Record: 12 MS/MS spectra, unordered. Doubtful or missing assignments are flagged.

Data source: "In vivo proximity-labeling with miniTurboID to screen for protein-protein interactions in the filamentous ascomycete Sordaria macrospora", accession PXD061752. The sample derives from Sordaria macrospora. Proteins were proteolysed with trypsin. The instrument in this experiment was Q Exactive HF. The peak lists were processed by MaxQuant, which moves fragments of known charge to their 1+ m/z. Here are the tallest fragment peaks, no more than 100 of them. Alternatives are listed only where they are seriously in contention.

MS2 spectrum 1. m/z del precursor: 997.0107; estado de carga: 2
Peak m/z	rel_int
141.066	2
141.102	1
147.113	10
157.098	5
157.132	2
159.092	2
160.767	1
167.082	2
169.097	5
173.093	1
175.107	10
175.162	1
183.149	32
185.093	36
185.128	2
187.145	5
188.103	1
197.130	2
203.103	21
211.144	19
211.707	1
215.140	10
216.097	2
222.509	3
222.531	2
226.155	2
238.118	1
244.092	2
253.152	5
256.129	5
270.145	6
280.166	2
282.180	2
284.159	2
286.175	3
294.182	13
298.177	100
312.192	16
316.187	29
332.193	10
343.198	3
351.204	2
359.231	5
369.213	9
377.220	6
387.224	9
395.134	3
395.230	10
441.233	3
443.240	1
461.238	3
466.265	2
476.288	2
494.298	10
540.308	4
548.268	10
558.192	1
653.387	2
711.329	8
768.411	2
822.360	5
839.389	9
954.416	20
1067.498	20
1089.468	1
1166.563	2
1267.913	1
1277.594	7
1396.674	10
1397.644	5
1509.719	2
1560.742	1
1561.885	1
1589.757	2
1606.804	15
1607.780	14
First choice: TTLAPLTT(+27.99)VIDQYSEGQK (possible, 60%); or TTLAPLT(+27.99)TVIDQYSEGQK (unlikely, 30%)
Localization is not certain.
Neutral mass: 1992.007 Da
Explained peaks, assuming the first: 147.113 is y1 +K, 332.193 is y3 +GQ, 461.238 is y4 +E, 548.268 is y5 +S, 711.329 is y6 +Y, 839.389 is y7 +Q, 954.416 is y8 +D, 1067.498 is y9 +I, 1166.563 is y10 +V, 1606.804 is y14, 203.103 is b2 +TT, 316.187 is b3 +L, 387.224 is b4 +A, 822.360 is y7-NH3, 1277.594 is y11-H2O, 1589.757 is y14-NH3, 185.093 is b2-H2O, 298.177 is b3-H2O, 369.213 is b4-H2O, 466.265 is b5-H2O, 175.107 is a2, 359.231 is a4, 141.102 is int. AP-CO, 157.132 is int. LA-CO, 169.097 is int. AP, 183.149 is int. PL-CO, 185.128 is int. LA, 187.145 is int. TL-CO, 197.130 is int. TL-H2O, 211.144 is int. PL, 215.140 is int. TL, 216.097 is int. DQ-CO, 244.092 is int. DQ, 282.180 is int. LAP, 286.175 is int. TLA, 294.182 is int. PLT-H2O, 312.192 is int. PLT, 441.233 is int. PLTT(+27.99), 653.387 is int. PLTT(+27.99)VI

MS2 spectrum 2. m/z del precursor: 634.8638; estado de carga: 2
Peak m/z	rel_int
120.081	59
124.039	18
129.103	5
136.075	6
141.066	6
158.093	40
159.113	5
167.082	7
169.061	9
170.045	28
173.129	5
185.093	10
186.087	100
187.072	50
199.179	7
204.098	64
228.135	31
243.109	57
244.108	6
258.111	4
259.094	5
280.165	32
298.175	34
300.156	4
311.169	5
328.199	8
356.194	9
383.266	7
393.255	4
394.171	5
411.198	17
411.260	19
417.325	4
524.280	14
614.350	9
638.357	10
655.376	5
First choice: NAGISVLPSIINA (likely, 80%); or anything else (unlikely, 20%)
Neutral mass: 1267.713 Da
Explained peaks: 204.098 is y2 +NA, 614.350 is y6, 186.087 is b2 +NA, 243.109 is b3 +G, 356.194 is b4 +I, 655.376 is b7 +SVL, 187.072 is y2-NH3, 300.156 is y3-NH3, 169.061 is b2-NH3, 524.280 is b6-H2O, 638.357 is b7-NH3, 158.093 is a2, 328.199 is a4, 167.082 is int. PS-H2O, 185.093 is int. PS, 228.135 is int. IN, 280.165 is int. LPS-H2O, 298.175 is int. LPS, 411.260 is int. LPSI

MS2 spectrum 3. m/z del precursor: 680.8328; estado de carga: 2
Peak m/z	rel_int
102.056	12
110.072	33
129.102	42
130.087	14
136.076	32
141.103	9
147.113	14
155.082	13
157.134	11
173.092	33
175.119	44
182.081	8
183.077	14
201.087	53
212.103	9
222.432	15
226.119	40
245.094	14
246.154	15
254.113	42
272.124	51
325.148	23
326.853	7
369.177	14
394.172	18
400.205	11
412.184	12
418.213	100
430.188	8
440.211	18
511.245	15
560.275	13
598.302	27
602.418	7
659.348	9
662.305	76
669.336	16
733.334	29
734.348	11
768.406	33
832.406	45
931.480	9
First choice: EAAASVVAPM(+15.99)PC(+71.04)K (likely, 75%); or anything else (unlikely, 25%)
Neutral mass: 1359.651 Da
Explained peaks: 147.113 is y1 +K, 418.213 is y3 +PC(+71.04), 662.305 is y5 +PM(+15.99), 733.334 is y6 +A, 832.406 is y7 +V, 931.480 is y8 +V, 201.087 is b2 +EA, 272.124 is b3 +A, 430.188 is b5 +AS, 129.102 is y1-H2O, 130.087 is y1-NH3, 598.302 is y5-CH4SO, 669.336 is y6-CH4SO, 768.406 is y7-CH4SO, 183.077 is b2-H2O, 254.113 is b3-H2O, 325.148 is b4-H2O, 412.184 is b5-H2O, 511.245 is b6-H2O, 102.056 is a1, 173.092 is a2, 245.094 is int. PM(+15.99)

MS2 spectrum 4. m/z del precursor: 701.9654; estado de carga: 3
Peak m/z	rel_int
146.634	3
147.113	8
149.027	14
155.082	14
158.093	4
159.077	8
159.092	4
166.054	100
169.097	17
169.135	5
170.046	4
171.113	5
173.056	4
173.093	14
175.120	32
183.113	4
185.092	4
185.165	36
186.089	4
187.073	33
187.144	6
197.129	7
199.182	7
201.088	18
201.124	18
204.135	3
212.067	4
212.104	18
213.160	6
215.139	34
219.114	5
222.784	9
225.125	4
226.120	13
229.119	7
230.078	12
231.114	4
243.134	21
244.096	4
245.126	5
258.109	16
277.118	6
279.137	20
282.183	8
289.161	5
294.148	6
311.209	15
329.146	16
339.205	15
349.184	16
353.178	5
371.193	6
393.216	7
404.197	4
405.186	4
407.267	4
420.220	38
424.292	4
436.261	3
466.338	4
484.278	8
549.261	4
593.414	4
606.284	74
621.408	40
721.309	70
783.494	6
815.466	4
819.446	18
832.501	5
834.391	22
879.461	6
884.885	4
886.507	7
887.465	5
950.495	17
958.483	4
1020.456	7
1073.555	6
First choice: AEQFEEYDAGELDGEASSR picked at isotope +1 (confident, 99%)
Neutral mass: 2102.874 Da (M+1 peak); Stretches of unproven order: A1-E2, F4-A9, G10-E11
Explained peaks: 175.120 is y1 +R, 349.184 is y3 +SS, 420.220 is y4 +A, 549.261 is y5 +E, 606.284 is y6 +G, 721.309 is y7 +D, 834.391 is y8 +L, 1020.456 is y10 +GE, 201.088 is b2 +AE, 329.146 is b3 +Q, 158.093 is y1-NH3, 245.126 is y2-NH3, 173.093 is a2, 258.109 is int. AGE, 371.193 is int. AGEL

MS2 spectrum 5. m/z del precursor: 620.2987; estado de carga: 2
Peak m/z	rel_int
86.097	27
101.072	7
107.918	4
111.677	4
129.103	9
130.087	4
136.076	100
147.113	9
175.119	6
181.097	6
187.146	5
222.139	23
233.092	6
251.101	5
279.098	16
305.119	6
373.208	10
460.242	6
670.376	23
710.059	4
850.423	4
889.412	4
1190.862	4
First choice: YDYQPLSPEK (confident, 99%)
Neutral mass: 1238.583 Da; Termini: one end was not made by the enzyme; Stretches of unproven order: Y1-D2, Y3-Q4, P5-L6, P8-E9
Explained peaks: 147.113 is y1 +K, 373.208 is y3 +PE, 460.242 is y4 +S, 670.376 is y6 +PL, 279.098 is b2 +YD, 129.103 is y1-H2O, 130.087 is y1-NH3, 251.101 is a2, 86.097 is Imm-L/I, 101.072 is Imm-Q, 136.076 is Imm-Y

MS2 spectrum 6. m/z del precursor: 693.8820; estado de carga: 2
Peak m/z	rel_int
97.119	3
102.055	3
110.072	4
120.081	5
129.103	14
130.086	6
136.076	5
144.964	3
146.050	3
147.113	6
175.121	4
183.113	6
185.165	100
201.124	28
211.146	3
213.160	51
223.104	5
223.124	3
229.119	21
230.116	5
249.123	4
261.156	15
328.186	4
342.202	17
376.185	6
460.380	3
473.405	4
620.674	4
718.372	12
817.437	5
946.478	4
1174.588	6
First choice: IVEVEVTQLN(+0.98)NK (probable, 85%); or anything else (unlikely, 15%)
Neutral mass: 1385.749 Da; Stretches of unproven order: I1-V2, T7-L9
Explained peaks: 147.113 is y1 +K, 261.156 is y2 +N, 376.185 is y3 +N(+0.98), 718.372 is y6 +TQL, 817.437 is y7 +V, 946.478 is y8 +E, 1174.588 is y10 +EV, 213.160 is b2 +IV, 342.202 is b3 +E, 129.103 is y1-H2O, 130.086 is y1-NH3, 185.165 is a2, 183.113 is int. VT-H2O, 201.124 is int. VT, 229.119 is int. VE, 328.186 is int. VEV, 102.055 is Imm-E

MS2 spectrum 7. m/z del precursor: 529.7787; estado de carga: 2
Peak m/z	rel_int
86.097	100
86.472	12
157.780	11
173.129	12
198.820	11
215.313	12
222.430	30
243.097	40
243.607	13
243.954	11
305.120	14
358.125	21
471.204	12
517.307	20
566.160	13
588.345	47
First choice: (+27.99)-DVDLAVTAAR (unlikely, 35%); or anything else (likely, 65%)
Neutral mass: 1057.543 Da
Explained peaks: 517.307 is y5, 588.345 is y6 +A, 243.097 is b2 +(+27.99)-DV, 358.125 is b3 +D, 471.204 is b4 +L, 86.097 is Imm-L/I

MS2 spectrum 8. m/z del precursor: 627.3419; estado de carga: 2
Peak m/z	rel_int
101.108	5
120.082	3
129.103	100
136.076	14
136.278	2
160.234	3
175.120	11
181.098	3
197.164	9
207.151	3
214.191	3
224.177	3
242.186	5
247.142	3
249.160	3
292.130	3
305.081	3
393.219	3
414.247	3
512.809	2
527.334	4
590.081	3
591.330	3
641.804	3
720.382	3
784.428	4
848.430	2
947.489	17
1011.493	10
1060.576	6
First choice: KLYQELGM(+15.99)VR picked at isotope +1 (confident, 99%)
Neutral mass: 1252.669 Da (M+1 peak); Stretches of unproven order: K1-L2, Q4-E5, L6-V9
Explained peaks: 175.120 is y1 +R, 591.330 is y5, 848.430 is y7 +QE, 1011.493 is y8 +Y, 242.186 is b2 +KL, 414.247 is y4-CH4SO, 527.334 is y5-CH4SO, 784.428 is y7-CH4SO, 1060.576 is y9-CH4SO, 224.177 is b2-H2O, 101.108 is a1, 214.191 is a2, 136.076 is Imm-Y

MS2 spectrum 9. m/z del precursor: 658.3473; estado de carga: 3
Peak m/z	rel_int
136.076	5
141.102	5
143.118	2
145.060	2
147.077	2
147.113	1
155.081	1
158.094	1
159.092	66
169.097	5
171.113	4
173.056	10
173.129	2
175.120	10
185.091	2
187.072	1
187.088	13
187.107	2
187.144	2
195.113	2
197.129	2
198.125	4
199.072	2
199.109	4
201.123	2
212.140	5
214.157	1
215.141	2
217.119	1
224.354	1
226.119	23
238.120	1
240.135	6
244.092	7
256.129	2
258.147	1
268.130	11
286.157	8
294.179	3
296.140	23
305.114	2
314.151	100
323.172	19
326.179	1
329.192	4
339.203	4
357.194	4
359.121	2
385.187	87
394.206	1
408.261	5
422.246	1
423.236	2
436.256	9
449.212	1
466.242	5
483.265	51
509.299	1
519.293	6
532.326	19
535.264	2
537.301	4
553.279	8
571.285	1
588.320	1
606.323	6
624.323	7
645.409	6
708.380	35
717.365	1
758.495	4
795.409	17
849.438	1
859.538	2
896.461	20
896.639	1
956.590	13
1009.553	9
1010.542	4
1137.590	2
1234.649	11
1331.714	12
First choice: (+27.99)-VWAVSAPPQLTSPQPGPGR (likely, 80%); or anything else (unlikely, 20%)
Neutral mass: 1972.020 Da
Explained peaks: 175.120 is y1 +R, 329.192 is y3 +PG, 483.265 is y5 +PG, 708.380 is y7 +PQ, 795.409 is y8 +S, 896.461 is y9 +T, 1009.553 is y10 +L, 1137.590 is y11 +Q, 1234.649 is y12 +P, 1331.714 is y13 +P, 314.151 is b2 +(+27.99)-VW, 385.187 is b3 +A, 571.285 is b5 +VS, 158.094 is y1-NH3, 296.140 is b2-H2O, 466.242 is b4-H2O, 553.279 is b5-H2O, 624.323 is b6-H2O, 286.157 is a2, 357.194 is a3, 141.102 is int. AP-CO, 143.118 is int. AV-CO, 155.081 is int. PG, 169.097 is int. AP, 171.113 is int. AV, 185.091 is int. SP, 187.107 is int. VS, 187.144 is int. LT-CO, 195.113 is int. PP, 197.129 is int. LT-H2O, 198.125 is int. PQ-CO, 215.141 is int. LT, 226.119 is int. PQ, 238.120 is int. SAP-H2O, 240.135 is int. AVS-H2O, 256.129 is int. SAP, 258.147 is int. AVS, 323.172 is int. PPQ, 339.203 is int. PQL, 394.206 is int. APPQ, 436.256 is int. PPQL, 537.301 is int. PPQLT, 159.092 is Imm-W

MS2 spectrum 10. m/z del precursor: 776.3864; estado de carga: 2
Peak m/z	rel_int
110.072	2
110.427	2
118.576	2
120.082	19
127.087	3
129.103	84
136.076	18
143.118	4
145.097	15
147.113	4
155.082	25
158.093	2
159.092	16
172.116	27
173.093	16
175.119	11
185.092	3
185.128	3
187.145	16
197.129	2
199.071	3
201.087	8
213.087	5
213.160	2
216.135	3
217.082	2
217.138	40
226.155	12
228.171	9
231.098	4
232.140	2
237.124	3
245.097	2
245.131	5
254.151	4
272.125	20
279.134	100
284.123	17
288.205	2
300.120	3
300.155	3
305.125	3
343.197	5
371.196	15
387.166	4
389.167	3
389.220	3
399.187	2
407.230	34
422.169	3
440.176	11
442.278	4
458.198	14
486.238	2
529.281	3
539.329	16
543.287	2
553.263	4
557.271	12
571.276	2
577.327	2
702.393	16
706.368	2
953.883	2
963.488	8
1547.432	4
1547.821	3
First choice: ATESSIWAEAVKPY (confident, 99%)
Neutral mass: 1550.758 Da; Termini: one end was not made by the enzyme; Stretches of unproven order: A1-T2, E3-S4, S5-I6, W7-V11, P13-Y14
Explained peaks: 279.134 is y2 +PY, 407.230 is y3 +K, 963.488 is y8, 173.093 is b2 +AT, 389.167 is b4 +ES, 389.220 is y3-H2O, 155.082 is b2-H2O, 284.123 is b3-H2O, 571.276 is b6-H2O, 145.097 is a2, 272.125 is int. AEA, 300.155 is int. EAV, 371.196 is int. AEAV, 387.166 is int. WAE, 136.076 is Imm-Y, 159.092 is Imm-W

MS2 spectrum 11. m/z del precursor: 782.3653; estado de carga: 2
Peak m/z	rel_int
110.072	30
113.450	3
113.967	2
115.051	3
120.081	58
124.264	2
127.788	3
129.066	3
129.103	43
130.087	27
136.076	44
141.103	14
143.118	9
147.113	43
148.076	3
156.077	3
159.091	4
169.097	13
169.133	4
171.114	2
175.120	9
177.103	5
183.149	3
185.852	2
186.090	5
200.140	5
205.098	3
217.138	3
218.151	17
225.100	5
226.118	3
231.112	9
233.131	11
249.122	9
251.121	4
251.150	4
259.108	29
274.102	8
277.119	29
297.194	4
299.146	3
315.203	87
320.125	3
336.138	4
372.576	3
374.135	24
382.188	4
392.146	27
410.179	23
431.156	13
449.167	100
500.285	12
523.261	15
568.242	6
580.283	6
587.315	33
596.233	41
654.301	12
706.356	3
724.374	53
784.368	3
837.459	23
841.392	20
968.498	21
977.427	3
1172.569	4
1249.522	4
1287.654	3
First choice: (+27.99)-FTDGFMIHSGQPAK (probable, 90%)
Neutral mass: 1562.716 Da; Stretches of unproven order: F1-T2, G10-Q11
Explained peaks: 147.113 is y1 +K, 218.151 is y2 +A, 315.203 is y3 +P, 500.285 is y5 +GQ, 587.315 is y6 +S, 724.374 is y7 +H, 837.459 is y8 +I, 968.498 is y9 +M, 277.119 is b2 +(+27.99)-FT, 392.146 is b3 +D, 449.167 is b4 +G, 596.233 is b5 +F, 977.427 is b8 +MIH, 1249.522 is b11 +SGQ, 129.103 is y1-H2O, 130.087 is y1-NH3, 200.140 is y2-H2O, 297.194 is y3-H2O, 259.108 is b2-H2O, 374.135 is b3-H2O, 431.156 is b4-H2O, 148.076 is a1, 249.122 is a2, 568.242 is a5, 141.103 is int. PA-CO, 169.097 is int. PA, 177.103 is int. GF-CO, 205.098 is int. GF, 225.100 is int. HS, 226.118 is int. QP, 251.150 is int. IH, 274.102 is int. TDG, 320.125 is int. DGF, 336.138 is int. GFM, 382.188 is int. MIH, 410.179 is int. HSGQ, 110.072 is Imm-H, 120.081 is Imm-F

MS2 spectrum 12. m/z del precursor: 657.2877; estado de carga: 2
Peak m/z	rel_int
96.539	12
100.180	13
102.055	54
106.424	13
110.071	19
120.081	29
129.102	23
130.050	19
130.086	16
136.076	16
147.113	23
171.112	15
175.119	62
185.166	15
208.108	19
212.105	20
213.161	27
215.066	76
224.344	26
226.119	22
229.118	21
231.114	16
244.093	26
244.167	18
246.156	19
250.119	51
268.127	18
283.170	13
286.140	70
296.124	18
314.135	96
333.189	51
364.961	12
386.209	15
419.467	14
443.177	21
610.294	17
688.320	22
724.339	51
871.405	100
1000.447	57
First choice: (+27.99)-GEVEFNNYSAR (probable, 85%); or anything else (unlikely, 15%)
Neutral mass: 1312.561 Da; Stretches of unproven order: G1-E2, N7-Y8
Explained peaks: 175.119 is y1 +R, 246.156 is y2 +A, 333.189 is y3 +S, 610.294 is y5 +NY, 724.339 is y6 +N, 871.405 is y7 +F, 1000.447 is y8 +E, 215.066 is b2 +(+27.99)-GE, 314.135 is b3 +V, 443.177 is b4 +E, 296.124 is b3-H2O, 286.140 is a3, 229.118 is int. EV, 102.055 is Imm-E, 120.081 is Imm-F, 136.076 is Imm-Y